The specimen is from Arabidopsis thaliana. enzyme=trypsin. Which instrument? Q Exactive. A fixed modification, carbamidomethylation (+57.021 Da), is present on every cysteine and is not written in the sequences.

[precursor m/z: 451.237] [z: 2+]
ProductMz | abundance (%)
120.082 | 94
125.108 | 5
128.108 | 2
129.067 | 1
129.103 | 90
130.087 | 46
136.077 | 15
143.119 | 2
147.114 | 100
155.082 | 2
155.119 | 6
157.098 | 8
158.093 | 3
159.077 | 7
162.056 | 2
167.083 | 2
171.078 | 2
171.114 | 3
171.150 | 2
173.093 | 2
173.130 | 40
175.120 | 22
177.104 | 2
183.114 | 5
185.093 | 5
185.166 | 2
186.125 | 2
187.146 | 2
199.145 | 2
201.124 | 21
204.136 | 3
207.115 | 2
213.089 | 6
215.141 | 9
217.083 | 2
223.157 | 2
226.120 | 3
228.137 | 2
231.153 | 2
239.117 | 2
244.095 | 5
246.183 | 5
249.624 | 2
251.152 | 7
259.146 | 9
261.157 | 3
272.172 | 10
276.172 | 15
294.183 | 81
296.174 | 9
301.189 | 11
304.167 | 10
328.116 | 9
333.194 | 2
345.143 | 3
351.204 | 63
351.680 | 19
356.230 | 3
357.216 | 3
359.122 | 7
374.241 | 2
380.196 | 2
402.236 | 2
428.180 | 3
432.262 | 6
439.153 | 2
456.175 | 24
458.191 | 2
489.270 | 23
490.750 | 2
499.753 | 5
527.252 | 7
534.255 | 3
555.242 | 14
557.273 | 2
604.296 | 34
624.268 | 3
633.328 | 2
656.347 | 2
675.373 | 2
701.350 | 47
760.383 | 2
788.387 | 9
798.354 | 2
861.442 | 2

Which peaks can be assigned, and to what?
129.103  y1-H2O
130.087  y1-NH3
147.114  y1
173.130  a2
183.114  b2-H2O
201.124  b2
246.183  y2
328.116  int(PDD)
356.230  y3-H2O
357.216  y3-NH3
359.122  int(DDQ)
374.241  y3
456.175  int(PDDQ)
458.191  int(DDQV)
489.270  y4
555.242  int(PDDQV)
604.296  y5
701.350  y6
788.387  y7

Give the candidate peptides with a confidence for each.
1) LSPDDQVK: 99%

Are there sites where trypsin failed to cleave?
No, none.

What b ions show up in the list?
b2.

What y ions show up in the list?
y1, y2, y3, y4, y5, y6 and y7.